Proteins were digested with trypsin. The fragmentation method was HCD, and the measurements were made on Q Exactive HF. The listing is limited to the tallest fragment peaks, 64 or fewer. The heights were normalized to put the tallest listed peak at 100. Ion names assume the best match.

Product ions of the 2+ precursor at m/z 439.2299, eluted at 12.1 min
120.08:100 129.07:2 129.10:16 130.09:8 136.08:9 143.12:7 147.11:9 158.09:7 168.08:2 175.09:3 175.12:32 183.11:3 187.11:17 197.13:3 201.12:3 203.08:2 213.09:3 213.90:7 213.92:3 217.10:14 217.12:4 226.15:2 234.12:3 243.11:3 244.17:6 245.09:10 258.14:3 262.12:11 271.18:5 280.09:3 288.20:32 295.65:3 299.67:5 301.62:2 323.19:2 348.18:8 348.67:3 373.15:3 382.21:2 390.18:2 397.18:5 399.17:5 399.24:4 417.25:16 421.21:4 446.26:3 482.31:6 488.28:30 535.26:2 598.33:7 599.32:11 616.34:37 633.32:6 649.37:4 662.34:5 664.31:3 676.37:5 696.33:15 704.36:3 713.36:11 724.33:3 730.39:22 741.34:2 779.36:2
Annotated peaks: {"imm. F": 120.08, "y1-NH3": 158.09, "y1": 175.12, "a2": 234.12, "int NQ": 243.11, "b2-NH3": 245.09, "b2": 262.12, "y2-NH3": 271.18, "y2": 288.20, "y5-H2O 2+": 299.67, "b3-NH3": 373.15, "b3": 390.18, "y3-H2O": 399.24, "y3": 417.25, "y4": 488.28, "y5-H2O": 598.33, "y5-NH3": 599.32, "y5": 616.34, "y6-NH3": 713.36, "y6": 730.39}
Rank 1: FNQAELR (confident)
Elemental formula: C38H60N12O12
Calculated mass: 876.4454 Da
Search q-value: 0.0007